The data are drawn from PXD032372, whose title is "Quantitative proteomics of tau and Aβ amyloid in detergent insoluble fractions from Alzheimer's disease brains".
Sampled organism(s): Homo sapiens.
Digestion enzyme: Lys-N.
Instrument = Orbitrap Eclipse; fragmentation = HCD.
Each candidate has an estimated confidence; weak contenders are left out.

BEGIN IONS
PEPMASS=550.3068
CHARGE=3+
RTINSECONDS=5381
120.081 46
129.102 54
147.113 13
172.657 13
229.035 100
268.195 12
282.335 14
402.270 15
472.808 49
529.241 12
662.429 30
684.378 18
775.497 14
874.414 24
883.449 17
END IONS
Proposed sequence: KTAMNVNDLFLAIAK (0.90)
Molecular formula: C74H125N19O21S; Monoisotopic mass: 1647.9018 Da; Share of listed intensity explained: 48%; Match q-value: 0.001; Organism: Homo sapiens; Neutral mass: 1647.899 Da; Order not shown by the fragments: K1-D8, F10-L11, A12-A14
Peak identities:
129.102 y1-H2O
120.081 Imm-F
662.429 y6
874.414 b8
402.270 y4
775.497 y7
147.113 y1
529.241 b5-NH3